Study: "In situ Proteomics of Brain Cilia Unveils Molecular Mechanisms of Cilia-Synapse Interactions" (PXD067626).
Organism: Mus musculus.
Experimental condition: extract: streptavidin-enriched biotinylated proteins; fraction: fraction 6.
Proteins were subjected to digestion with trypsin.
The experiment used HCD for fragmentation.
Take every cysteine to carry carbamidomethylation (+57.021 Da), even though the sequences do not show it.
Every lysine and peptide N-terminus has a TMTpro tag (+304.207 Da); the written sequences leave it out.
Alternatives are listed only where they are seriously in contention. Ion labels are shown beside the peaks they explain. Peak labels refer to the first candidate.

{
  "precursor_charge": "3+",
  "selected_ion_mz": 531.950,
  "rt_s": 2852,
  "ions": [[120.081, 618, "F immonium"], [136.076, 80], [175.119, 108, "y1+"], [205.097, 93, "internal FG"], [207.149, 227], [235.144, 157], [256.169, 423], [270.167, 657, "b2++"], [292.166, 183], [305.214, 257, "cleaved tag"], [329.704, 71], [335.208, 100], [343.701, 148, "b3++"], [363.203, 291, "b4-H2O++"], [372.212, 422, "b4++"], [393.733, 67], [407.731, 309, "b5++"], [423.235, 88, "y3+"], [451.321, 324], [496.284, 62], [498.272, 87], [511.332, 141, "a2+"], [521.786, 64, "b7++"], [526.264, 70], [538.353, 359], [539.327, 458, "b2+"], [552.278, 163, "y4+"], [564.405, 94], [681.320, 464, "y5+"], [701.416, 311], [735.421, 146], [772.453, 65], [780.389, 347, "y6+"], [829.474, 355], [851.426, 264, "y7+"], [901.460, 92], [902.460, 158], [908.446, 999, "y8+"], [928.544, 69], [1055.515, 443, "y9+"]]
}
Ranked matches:
1. PHFGAVEETFR - firm
Explained intensity: 64%
Protein: Hydroxysteroid dehydrogenase-like protein 2 (Hsdl2, Q2TPA8)
Species: Mus musculus
Measured neutral mass: 1592.828 Da
Stretches of unproven order: P1-H2, T9-F10